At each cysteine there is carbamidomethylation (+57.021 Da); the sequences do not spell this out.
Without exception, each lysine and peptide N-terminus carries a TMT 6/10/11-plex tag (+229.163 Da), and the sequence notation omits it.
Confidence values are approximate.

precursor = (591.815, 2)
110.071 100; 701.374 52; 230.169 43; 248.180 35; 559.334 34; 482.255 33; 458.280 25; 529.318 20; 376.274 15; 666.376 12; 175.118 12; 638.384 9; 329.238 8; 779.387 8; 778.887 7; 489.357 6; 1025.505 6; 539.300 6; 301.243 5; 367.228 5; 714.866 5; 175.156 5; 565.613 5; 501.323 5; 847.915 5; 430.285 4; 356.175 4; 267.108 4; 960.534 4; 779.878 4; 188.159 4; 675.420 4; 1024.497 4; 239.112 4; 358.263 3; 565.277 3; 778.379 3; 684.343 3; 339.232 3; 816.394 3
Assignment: HDPCVGIR 90%
PTMs: only the fixed ones; Calculated monoisotopic mass: 1181.6178 Da; Matched intensity: 49%; Bonds covered: 3 of 7; From protein: Chorismate synthase (aroC, A0A5P6N9T3); Protein positions: 323-330; Taxon: Qipengyuania flava; Residues the ladder does not order: P3-I7
Annotated peaks: y1 +R 175.118, y6 701.374, y7 +D 816.394, b1 +H 367.228, b2 +D 482.255, y6-NH3 684.343, a1 339.232, imm. H 110.071, cleaved tag 230.169

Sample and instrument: The biological source of the sample is Qipengyuania flava. Recorded for this sample: strain: 21-3; genome: CP032228; material: cells; genotype: wild type; medium: 2216E marine broth in artificial seawater. Proteolysis was carried out with trypsin. Fragment spectra were generated by HCD and measured on Q Exactive Plus.